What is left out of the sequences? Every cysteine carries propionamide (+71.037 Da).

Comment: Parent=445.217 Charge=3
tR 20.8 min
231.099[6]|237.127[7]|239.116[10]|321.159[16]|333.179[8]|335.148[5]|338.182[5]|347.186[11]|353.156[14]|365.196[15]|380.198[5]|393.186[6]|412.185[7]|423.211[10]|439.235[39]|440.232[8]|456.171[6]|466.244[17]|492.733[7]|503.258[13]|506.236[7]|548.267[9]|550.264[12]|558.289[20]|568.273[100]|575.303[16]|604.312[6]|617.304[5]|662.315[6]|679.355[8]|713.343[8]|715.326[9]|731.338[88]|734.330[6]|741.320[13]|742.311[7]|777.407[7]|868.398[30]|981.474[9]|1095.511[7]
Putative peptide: THNIHYETYR 0.99
PTMs: none
Backbone bonds with an ion: 7 of 9
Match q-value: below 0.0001
From protein: Neuronal-specific septin-3 (SEPTIN3, Q9UH03)
Termini: one end was not made by the enzyme
Interpreted peaks: {"231.099": "internal-ET", "239.116": "b(2)", "321.159": "y(2)-NH3", "335.148": "b(3)-H2O", "338.182": "y(2)", "353.156": "b(3)", "365.196": "internal-HNI", "439.235": "y(3)", "466.244": "b(4)", "548.267": "y(8)²⁺", "550.264": "y(4)-H2O", "568.273": "y(4)", "731.338": "y(5)", "868.398": "y(6)", "981.474": "y(7)", "1095.511": "y(8)"}

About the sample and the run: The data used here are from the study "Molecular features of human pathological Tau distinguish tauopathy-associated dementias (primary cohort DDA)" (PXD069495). Organism(s): Homo sapiens. Recorded for this sample: material: cerebral cortex; clinical group: chronic traumatic encephalopathy; extract: sarkosyl-insoluble fraction. Digestion: trypsin. MS/MS acquired on timsTOF Pro.